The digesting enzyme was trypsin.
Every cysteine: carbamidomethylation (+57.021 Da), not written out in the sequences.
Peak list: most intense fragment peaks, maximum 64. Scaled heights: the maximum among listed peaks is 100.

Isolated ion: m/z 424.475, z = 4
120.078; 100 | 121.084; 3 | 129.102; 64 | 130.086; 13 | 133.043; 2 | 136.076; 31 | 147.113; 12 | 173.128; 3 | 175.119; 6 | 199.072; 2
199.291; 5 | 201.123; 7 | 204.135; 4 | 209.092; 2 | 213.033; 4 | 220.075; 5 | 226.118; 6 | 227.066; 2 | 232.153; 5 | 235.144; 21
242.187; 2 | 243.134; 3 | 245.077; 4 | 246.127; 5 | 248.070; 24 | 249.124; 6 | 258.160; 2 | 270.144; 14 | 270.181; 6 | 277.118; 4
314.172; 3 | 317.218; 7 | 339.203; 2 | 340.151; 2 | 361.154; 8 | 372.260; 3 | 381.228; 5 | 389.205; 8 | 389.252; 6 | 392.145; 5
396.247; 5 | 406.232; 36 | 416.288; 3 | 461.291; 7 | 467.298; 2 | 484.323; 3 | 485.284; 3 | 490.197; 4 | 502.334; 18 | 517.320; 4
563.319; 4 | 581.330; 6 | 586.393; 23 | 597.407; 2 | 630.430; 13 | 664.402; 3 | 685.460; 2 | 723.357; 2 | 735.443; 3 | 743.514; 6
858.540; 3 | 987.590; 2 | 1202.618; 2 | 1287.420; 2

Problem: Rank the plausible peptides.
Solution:
#1 SCIEAFEDLKLNKK | 0.99

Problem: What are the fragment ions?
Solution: y(1)-H2O+ at 129.102 | y(1)-NH3+ at 130.086 | immonium C(cam) at 133.043 | y(1)+ at 147.113 | a(2)+ at 220.075 | b(2)+ at 248.070 | internal IEA at 314.172 | b(3)+ at 361.154 | y(6)++ at 372.260 | y(3)+ at 389.252 | internal FED at 392.145 | y(4)-H2O+ at 484.323 | b(4)+ at 490.197 | y(4)+ at 502.334 | y(5)+ at 630.430 | y(6)+ at 743.514 | y(7)+ at 858.540 | y(8)+ at 987.590